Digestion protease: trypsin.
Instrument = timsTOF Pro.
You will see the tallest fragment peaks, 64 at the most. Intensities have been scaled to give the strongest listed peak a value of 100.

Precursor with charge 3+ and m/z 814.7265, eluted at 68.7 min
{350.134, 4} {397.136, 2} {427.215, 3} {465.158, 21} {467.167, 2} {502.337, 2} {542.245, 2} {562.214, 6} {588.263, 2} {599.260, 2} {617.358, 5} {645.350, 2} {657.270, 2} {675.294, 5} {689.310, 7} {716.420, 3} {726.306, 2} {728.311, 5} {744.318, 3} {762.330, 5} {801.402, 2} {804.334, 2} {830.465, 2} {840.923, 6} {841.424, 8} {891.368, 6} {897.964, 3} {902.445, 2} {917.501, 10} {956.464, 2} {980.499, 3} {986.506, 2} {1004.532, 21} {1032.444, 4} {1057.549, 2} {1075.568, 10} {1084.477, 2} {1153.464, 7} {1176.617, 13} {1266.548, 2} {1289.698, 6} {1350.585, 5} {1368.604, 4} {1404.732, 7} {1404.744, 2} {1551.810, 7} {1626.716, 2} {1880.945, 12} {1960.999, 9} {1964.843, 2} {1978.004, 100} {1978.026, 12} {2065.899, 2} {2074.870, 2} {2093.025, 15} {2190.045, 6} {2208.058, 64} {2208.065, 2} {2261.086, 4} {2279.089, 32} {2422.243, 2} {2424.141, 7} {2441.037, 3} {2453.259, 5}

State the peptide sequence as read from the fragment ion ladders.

The 3+ precursor ion, m/z 814.7265, has neutral mass 2441.158 Da.

The y series goes from the C-terminus, and its starting value is water plus a proton (19.018):
y? 502.337: +483.319 = a stretch that the mass alone does not identify
y? 617.358: +115.021 = D
y? 716.420: +99.062 = V
y? 830.465: +114.045 = N
y? 917.501: +87.036 = S
y? 1004.532: +87.031 = S
y? 1075.568: +71.036 = A
y? 1176.617: +101.049 = T
y? 1289.698: +113.081 = L/I
y? 1404.732: +115.034 = D
y? 1551.810: +147.078 = F
y? 1978.004: +426.194 = a stretch that the mass alone does not identify
y? 2093.025: +115.021 = D
y? 2208.065: +115.040 = D
y? 2279.089: +71.024 = A
Delta (MH+ - last y): 163.08 = Y

b ladder (N-terminus first), start = proton (1.007):
b? 350.134: +349.127 = a gap (could be W + Y, in either order)
b? 465.158: +115.024 = D
b? 562.214: +97.056 = P
b? 762.330: +200.116 = a gap (could be L/I + S, or T + V, in either order)
b? 891.368: +129.038 = E
b? 1153.464: +262.096 = a gap (could be D + F, or M + M, in either order)
b? 1266.548: +113.084 = L/I

Sequence with mass gaps: YADDP<gap 200.116>EFDLTASSNVD<gap 483.319>. Each L may be isoleucine.

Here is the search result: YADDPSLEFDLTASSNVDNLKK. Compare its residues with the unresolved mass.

SL accounts for the 200.116 gap (calc. 200.116).
NLKK accounts for the 483.319 gap (calc. 483.317).
Peptide mass: 2441.160 Da (calculated).

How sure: 0.99
Ions assigned:
m/z 350.134: b3
m/z 427.215: internal-PSLE
m/z 465.158: b4
m/z 502.337: y4
m/z 562.214: b5
m/z 617.358: y5
m/z 645.350: y12++
m/z 689.310: internal-PSLEFD
m/z 716.420: y6
m/z 744.318: b7-H2O
m/z 762.330: b7
m/z 830.465: y7
m/z 840.923: y15++
m/z 841.424: y15++ isotope
m/z 891.368: b8
m/z 917.501: y8
m/z 980.499: y18-H2O++
m/z 1004.532: y9
m/z 1057.549: y10-H2O
m/z 1075.568: y10
m/z 1153.464: b10
m/z 1176.617: y11
m/z 1266.548: b11
m/z 1289.698: y12
m/z 1404.732: y13
m/z 1551.810: y14
m/z 1880.945: y17
m/z 1960.999: y18-NH3
m/z 1978.004: y18
m/z 2093.025: y19
m/z 2190.045: y20-H2O
m/z 2208.065: y20
m/z 2261.086: y21-H2O
m/z 2279.089: y21